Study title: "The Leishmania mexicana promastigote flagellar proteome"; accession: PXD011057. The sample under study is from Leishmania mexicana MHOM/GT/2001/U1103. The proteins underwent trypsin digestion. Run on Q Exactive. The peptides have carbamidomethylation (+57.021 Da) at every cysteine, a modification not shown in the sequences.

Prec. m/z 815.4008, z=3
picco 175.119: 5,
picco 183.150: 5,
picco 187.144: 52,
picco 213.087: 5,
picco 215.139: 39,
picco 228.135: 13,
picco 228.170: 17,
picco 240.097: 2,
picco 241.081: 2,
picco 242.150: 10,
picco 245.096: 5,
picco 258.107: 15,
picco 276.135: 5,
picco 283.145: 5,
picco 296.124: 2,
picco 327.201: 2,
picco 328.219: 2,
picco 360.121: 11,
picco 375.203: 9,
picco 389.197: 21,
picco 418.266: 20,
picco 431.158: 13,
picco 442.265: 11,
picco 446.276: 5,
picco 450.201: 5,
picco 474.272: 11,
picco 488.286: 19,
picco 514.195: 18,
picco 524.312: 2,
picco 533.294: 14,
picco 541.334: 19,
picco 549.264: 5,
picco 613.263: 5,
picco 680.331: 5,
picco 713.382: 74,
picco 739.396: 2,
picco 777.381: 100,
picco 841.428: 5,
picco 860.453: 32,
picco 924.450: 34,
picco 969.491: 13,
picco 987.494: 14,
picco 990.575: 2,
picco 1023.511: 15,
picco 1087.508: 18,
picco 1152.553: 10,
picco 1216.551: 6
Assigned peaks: 777.381 is y7, 713.382 is y7-CH4SO, 187.144 is a2, 215.139 is b2, 924.450 is y8, 860.453 is y8-CH4SO, 389.197 is y7^2, 418.266 is y4, 541.334 is b5, 1087.508 is y9, 228.170 is y2-H2O, 1023.511 is y9-CH4SO, 258.107 is internal-QE, 987.494 is b9, 533.294 is y5, 228.135 is internal-LN, 431.158 is internal-PM[Oxidation]DA, 969.491 is b9-H2O, 360.121 is internal-PM[Oxidation]D, 442.265 is b4, 1152.553 is y10-CH4SO, 242.150 is internal-IQ, 1216.551 is y10, 680.331 is y6, 245.096 is internal-PM[Oxidation], 841.428 is b8-NH3, 240.097 is internal-QE-H2O, 327.201 is internal-LNV, 524.312 is b5-NH3, 739.396 is b7-H2O, 328.219 is b3
Rank 1: TLLNVSETEIQEYFPM[Oxidation]DATVK [near certain]
Modifications: oxidation on M16 | Formula: C108H170N24O38S | Precursor error: -0.9 ppm | Share of listed intensity explained: 85% | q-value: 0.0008 | Protein: Thimet oligopeptidase (LMXM_26_1570, E9AYD6) | Organism: Leishmania mexicana